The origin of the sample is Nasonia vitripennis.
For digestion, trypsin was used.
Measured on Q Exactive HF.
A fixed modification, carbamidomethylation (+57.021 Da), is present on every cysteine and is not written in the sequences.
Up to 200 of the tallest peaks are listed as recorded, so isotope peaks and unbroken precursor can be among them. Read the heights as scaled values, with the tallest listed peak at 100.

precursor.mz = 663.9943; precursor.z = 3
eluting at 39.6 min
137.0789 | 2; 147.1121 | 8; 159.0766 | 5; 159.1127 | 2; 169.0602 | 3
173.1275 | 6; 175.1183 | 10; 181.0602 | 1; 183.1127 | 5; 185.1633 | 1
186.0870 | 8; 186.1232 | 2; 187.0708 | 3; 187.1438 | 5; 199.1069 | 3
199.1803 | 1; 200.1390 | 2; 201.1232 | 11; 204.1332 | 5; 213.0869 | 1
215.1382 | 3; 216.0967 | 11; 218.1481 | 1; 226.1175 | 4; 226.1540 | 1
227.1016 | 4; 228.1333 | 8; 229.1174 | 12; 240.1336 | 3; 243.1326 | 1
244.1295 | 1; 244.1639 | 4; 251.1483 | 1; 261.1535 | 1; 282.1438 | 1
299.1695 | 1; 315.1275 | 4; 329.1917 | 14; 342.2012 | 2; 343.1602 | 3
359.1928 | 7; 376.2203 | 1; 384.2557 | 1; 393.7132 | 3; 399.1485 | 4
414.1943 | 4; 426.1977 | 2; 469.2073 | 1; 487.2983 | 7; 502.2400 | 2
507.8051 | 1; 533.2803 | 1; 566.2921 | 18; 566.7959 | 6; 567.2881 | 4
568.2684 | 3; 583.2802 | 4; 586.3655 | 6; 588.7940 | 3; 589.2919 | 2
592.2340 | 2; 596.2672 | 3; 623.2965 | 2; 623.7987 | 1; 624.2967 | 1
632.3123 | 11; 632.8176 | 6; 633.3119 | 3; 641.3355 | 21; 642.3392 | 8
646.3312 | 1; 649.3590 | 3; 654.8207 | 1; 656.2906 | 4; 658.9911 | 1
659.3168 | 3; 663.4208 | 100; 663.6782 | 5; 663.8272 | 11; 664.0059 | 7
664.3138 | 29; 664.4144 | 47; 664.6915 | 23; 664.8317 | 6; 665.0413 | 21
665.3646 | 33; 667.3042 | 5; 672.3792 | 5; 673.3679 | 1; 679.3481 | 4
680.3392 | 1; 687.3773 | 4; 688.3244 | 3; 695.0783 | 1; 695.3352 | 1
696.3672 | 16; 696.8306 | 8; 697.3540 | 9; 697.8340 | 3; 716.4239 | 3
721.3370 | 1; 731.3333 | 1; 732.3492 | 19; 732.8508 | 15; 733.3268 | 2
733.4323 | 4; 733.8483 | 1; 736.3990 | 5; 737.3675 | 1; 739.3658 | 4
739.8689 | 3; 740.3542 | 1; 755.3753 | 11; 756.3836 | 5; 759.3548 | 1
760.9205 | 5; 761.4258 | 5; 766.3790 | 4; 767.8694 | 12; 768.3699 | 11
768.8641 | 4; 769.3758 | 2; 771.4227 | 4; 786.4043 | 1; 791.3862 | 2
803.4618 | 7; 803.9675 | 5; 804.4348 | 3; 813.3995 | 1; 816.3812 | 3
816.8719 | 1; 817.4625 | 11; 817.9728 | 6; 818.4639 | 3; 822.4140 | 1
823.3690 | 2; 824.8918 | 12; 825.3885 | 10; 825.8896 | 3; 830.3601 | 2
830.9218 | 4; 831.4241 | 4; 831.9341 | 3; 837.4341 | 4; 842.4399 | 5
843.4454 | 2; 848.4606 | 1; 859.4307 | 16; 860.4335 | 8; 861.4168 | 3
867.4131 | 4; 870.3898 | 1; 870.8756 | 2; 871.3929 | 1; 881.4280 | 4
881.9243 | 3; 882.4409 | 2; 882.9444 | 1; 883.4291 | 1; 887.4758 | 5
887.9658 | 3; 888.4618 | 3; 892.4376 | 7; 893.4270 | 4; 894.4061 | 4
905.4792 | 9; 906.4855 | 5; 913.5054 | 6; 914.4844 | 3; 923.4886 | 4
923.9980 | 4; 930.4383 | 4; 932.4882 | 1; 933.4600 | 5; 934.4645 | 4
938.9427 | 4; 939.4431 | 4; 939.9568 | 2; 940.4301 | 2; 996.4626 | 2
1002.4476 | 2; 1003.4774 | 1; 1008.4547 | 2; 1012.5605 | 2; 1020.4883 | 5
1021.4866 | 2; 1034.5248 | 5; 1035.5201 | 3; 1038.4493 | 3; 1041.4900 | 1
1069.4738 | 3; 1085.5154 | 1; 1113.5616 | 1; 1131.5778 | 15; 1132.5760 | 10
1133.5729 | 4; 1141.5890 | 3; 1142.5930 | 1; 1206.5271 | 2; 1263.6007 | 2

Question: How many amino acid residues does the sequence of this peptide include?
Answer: 19 amino acid residues.

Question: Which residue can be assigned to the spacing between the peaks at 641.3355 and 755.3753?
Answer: Difference 114.0398, in line with asparagine (N) (residue mass 114.0429).

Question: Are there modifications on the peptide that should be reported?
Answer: Modifications to report: none.

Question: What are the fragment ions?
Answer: 175.1183 = y(1), 329.1917 = y(3), 641.3355 = y(6), 755.3753 = y(7), 892.4376 = y(8), 1020.4883 = y(9), 588.7940 = y(11)^2, 1263.6007 = y(12), 632.3123 = y(12)^2, 696.8306 = y(13)^2, 732.3492 = y(14)^2, 767.8694 = y(15)^2, 824.8918 = y(16)^2, 881.4280 = y(17)^2, 938.9427 = y(18)^2, 229.1174 = b(2), 342.2012 = b(3), 737.3675 = y(7)-H2O, 502.2400 = y(9)-NH3^2, 688.3244 = y(13)-NH3^2, 759.3548 = y(15)-NH3^2, 816.3812 = y(16)-NH3^2, 930.4383 = y(18)-NH3^2, 201.1232 = a(2), 226.1175 = internal SGV-H2O, 244.1295 = internal SGV, 299.1695 = internal LNA, 343.1602 = internal DLN, 414.1943 = internal DLNA, 589.2919 = y(11)^2 isotope, 632.8176 = y(12)^2 isotope, 642.3392 = y(6) isotope, 732.8508 = y(14)^2 isotope, 756.3836 = y(7) isotope, 768.3699 = y(15)^2 isotope, 825.3885 = y(16)^2 isotope, 825.8896 = y(16)^2 2nd isotope, 881.9243 = y(17)^2 isotope, 939.4431 = y(18)^2 isotope, 1021.4866 = y(9) isotope

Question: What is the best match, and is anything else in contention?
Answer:
1. LDLNAAESGVQHNPSQPGR - 0.99
Looks chimeric with: KPQDNLYPEGDFVSRPK, charge 3, m/z 664.01; its peaks: 147.1121 = y(1), 226.1540 = b(2), 244.1639 = y(2), 487.2983 = y(4), 583.2802 = b(5), 586.3655 = y(5), 696.3672 = b(6), 733.4323 = y(6), 848.4606 = y(7), 859.4307 = b(7), 905.4792 = y(8), 1034.5248 = y(9), 1085.5154 = b(9), 1131.5778 = y(10)